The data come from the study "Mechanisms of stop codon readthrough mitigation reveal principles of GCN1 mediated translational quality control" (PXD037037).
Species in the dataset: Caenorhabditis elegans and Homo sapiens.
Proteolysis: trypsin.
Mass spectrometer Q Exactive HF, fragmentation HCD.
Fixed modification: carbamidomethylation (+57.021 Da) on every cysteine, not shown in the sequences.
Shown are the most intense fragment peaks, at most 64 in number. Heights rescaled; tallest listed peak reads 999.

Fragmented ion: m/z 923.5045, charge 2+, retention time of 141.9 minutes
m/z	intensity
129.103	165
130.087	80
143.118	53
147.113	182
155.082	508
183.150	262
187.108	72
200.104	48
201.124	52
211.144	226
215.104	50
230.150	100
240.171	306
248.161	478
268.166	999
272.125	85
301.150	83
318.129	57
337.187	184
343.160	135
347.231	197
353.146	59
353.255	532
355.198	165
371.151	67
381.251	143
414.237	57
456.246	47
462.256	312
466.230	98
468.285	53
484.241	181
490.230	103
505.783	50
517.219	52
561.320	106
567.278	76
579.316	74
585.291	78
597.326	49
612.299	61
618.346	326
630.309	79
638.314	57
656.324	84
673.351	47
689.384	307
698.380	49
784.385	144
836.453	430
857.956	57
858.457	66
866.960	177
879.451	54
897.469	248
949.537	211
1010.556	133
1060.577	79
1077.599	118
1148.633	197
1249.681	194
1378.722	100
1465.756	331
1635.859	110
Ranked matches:
* LPGISETAQIFAGVDVTK - 99%
Elemental formula: C83H136N20O27
Calculated mass: 1844.9884 Da
Precursor error: +3.3 ppm
Intensity explained: 88%
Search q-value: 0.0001
Residues whose order the peaks leave open: none
Identified fragments: 147.113 y1, 248.161 y2, 347.231 y3, 462.256 y4, 561.320 y5, 618.346 y6, 689.384 y7, 836.453 y8, 949.537 y9, 1077.599 y10, 1148.633 y11, 1249.681 y12, 1378.722 y13, 1465.756 y14, 1635.859 y16, 866.960 y17²⁺, 211.144 b2, 268.166 b3, 381.251 b4, 468.285 b5, 597.326 b6, 698.380 b7, 897.469 b9, 1010.556 b10, 129.103 y1-H2O, 130.087 y1-NH3, 230.150 y2-H2O, 1060.577 y10-NH3, 857.956 y17-H2O²⁺, 579.316 b6-H2O, 879.451 b9-H2O, 183.150 a2, 240.171 a3, 353.255 a4, 155.082 int(PG), 187.108 int(VD-CO), 200.104 int(AQ), 201.124 int(IS), 215.104 int(VD), 272.125 int(GVD), 301.150 int(TAQ), 318.129 int(SET), 343.160 int(AGVD), 355.198 int(PGIS), 414.237 int(TAQI), 484.241 int(PGISE), 585.291 int(PGISET), 858.457 y17-H2O²⁺ 13C